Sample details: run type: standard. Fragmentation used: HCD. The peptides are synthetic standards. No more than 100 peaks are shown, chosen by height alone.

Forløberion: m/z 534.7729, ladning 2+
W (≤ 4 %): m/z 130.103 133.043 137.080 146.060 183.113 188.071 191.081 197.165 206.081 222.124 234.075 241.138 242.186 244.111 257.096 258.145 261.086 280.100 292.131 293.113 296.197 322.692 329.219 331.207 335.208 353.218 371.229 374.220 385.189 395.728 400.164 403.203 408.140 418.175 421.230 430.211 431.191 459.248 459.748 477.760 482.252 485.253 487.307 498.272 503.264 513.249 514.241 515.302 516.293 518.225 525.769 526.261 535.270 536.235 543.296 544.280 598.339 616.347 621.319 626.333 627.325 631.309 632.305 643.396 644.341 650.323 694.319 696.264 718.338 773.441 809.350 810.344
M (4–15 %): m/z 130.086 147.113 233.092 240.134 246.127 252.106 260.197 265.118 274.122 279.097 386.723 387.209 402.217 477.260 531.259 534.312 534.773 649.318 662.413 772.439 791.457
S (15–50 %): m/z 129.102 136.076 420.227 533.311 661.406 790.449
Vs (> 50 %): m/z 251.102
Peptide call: DYEKIC[Carbamidomethyl]LK
Certainty: near certain
Formula: C47H77N11O15S
Calculated mass: 1067.5321 Da
Error: -0.8 ppm
Matched intensity: 79%
Bonds covered: 6 of 7
Order not shown by the fragments: K4-I5
Marked peaks:
- y1, 147.113
- y2, 260.197
- y3, 420.227
- y5, 661.406
- y5 2+, 331.207
- y6, 790.449
- y6 2+, 395.728
- y7 2+, 477.260
- b2, 279.097
- b3, 408.140
- b5, 649.318
- b6, 809.350
- y1-H2O, 129.102
- y1-NH3, 130.086
- y2-H2O, 242.186
- y3-H2O, 402.217
- y3-NH3, 403.203
- y4-H2O, 515.302
- y5-NH3 2+, 322.692
- y6-H2O, 772.439
- y6-H2O 2+, 386.723
- b2-H2O, 261.086
- b4-H2O, 518.225
- b5-H2O, 631.309
- a2, 251.102
- precursor-H2O 2+, 525.769
- precursor-NH3 2+, 526.261
- precursor 2+, 534.773
- EK-H2O internal, 240.134
- IC[Carbamidomethyl]-CO internal, 246.127
- EK internal, 258.145
- YE-CO internal, 265.118
- IC[Carbamidomethyl] internal, 274.122
- YE internal, 293.113
- EKI-H2O internal, 353.218
- EKI internal, 371.229
- EKIC[Carbamidomethyl] internal, 531.259
- imm C(cam), 133.043
- imm Y, 136.076
- imm Y isotope, 137.080
- EK-H2O internal isotope, 241.138
- a2 isotope, 252.106
- b2 isotope, 280.100
- y3 isotope, 421.230
- y7 2+ isotope, 477.760
- b5 isotope, 650.323
- y5 isotope, 662.413
- y6-H2O isotope, 773.441
- y6 isotope, 791.457